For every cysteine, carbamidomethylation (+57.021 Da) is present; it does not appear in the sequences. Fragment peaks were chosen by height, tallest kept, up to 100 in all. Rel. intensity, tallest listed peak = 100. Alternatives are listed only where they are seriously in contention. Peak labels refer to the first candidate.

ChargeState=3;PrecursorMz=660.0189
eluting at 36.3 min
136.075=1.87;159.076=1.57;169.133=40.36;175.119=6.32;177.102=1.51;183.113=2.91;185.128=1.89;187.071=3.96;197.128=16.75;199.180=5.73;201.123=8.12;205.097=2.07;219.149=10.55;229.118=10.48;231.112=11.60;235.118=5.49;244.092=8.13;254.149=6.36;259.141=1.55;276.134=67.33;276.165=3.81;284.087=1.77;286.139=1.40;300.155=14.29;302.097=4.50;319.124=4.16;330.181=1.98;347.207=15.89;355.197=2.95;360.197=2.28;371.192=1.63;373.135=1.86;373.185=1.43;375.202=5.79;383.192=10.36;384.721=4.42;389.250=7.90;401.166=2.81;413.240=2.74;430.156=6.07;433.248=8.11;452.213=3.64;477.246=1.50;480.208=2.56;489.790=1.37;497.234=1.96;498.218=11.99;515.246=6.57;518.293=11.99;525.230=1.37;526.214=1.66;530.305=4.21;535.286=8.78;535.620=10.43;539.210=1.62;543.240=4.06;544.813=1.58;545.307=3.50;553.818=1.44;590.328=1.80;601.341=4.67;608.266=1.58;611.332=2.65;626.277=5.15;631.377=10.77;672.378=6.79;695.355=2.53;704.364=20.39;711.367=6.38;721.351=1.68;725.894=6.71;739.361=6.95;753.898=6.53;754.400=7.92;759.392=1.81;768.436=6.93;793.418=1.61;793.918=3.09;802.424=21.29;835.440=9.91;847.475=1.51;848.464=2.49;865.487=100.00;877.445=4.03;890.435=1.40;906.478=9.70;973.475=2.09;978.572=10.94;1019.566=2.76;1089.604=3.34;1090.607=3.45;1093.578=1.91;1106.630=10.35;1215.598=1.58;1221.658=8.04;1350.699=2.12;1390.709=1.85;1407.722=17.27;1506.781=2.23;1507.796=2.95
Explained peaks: 175.12: y1 +R, 276.17: y2 +T, 389.25: y3 +L, 518.29: y4 +E, 631.38: y5 +L, 768.44: y6 +H, 384.72: y6 2+, 865.49: y7 +P, 433.25: y7 2+, 978.57: y8 +L, 489.79: y8 2+, 1106.63: y9 +Q, 553.82: y9 2+, 1221.66: y10 +D, 611.33: y10 2+, 1350.70: y11 +E, 1407.72: y12 +G, 704.36: y12 2+, 1506.78: y13 +V, 753.90: y13 2+, 802.42: y14 2+ +P, 276.13: b3 +AGF, 375.20: b4 +V, 259.14: y2-NH3, 847.48: y7-H2O, 848.46: y7-NH3, 1089.60: y9-NH3, 544.81: y9-H2O 2+, 545.31: y9-NH3 2+, 695.36: y12-H2O 2+, 793.42: y14-H2O 2+, 793.92: y14-NH3 2+, 347.21: a4, 159.08: internal-GE-CO, 169.13: internal-VP-CO, 177.10: internal-GF-CO, 187.07: internal-GE, 197.13: internal-VP, 205.10: internal-GF, 235.12: internal-PH, 244.09: internal-DQ, 254.15: internal-PVG, 284.09: internal-GED-H2O, 286.14: internal-VGE, 302.10: internal-GED, 373.14: internal-EDQ, 383.19: internal-PVGE, 401.17: internal-VGED, 430.16: internal-GEDQ, 477.25: internal-PHLE, 498.22: internal-PVGED, 590.33: internal-PHLEL, 626.28: internal-PVGEDQ, 754.40: y13 2+ 13C, 1090.61: y9-NH3 13C, 1507.80: y13 13C
Ranking: {"AGFVPVGEDQLPHLELTR": 0.99}
Modifications: none | Molecular formula: C89H140N24O27 | Precursor mass error: +1.5 ppm | Bonds covered: 15 of 17 | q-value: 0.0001 | From protein: Tryptophan--tRNA ligase (trpS, A3DD92) | Residues: 144-161 | Protein's organism: Acetivibrio thermocellus | Precursor neutral mass: 1977.035 Da

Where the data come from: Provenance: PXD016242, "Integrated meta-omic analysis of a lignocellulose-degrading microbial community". Conditions of this sample: organism: SEM1b microbial consortium (Ruminiclostridium thermocellum, Coprothermobacter proteolyticus, Methanothermobacter thermautotrophicus and others); material: cells from culture; medium: spruce cellulose medium; time: 13 h. The peptides result from digestion with trypsin. Which instrument and fragmentation? Q Exactive and HCD.